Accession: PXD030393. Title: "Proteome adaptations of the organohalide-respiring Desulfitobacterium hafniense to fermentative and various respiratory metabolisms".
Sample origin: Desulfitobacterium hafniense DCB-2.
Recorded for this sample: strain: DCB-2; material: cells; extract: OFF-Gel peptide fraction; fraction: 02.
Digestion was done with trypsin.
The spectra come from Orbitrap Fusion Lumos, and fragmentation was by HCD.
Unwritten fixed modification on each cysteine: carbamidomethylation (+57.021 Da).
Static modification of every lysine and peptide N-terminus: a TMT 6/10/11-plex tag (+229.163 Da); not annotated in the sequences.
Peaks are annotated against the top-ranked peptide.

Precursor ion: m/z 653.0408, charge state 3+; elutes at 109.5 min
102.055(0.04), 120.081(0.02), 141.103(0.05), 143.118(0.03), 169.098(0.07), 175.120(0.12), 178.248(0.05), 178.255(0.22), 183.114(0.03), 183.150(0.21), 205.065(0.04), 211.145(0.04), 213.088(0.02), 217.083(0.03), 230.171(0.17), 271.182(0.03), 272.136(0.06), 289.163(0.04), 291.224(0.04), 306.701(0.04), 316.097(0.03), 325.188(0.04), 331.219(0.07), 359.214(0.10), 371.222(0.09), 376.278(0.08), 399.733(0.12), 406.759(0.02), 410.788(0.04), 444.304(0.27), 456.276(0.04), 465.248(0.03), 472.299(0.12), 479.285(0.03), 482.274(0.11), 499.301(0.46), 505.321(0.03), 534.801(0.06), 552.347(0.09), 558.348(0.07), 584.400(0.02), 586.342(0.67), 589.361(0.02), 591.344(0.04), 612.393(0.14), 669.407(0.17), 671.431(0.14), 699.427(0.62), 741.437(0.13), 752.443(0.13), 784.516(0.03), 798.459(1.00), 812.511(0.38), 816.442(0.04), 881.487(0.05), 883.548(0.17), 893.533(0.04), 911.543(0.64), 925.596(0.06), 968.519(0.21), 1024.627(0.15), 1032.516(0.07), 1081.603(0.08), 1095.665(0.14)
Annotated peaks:
* 175.120 = y1
* 289.163 = y2
* 499.301 = y4
* 669.407 = y6
* 816.442 = y7
* 1032.516 = y9
* 359.214 = b1
* 472.299 = b2
* 586.342 = b3
* 699.427 = b4
* 812.511 = b5
* 925.596 = b6
* 272.136 = y2-NH3
* 482.274 = y4-NH3
* 752.443 = y7-CH4SO
* 881.487 = y8-CH4SO
* 968.519 = y9-CH4SO
* 1081.603 = y10-CH4SO
* 331.219 = a1
* 444.304 = a2
* 558.348 = a3
* 671.431 = a4
* 784.516 = a5
* 183.150 = internal LP-CO
* 205.065 = internal M(+15.99)G
* 211.145 = internal LP
* 217.083 = internal SE
* 325.188 = internal PLN
* 102.055 = Imm-E
* 230.171 = intact tag
Proposed peptides:
#1 Q(+0.98)LNILISEM(+15.99)GLPLNR - 99%
PTMs: deamidation on Q1 and oxidation on M9
Error: +4.5 ppm
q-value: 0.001
Species: Desulfitobacterium hafniense
Measured neutral mass: 1956.101 Da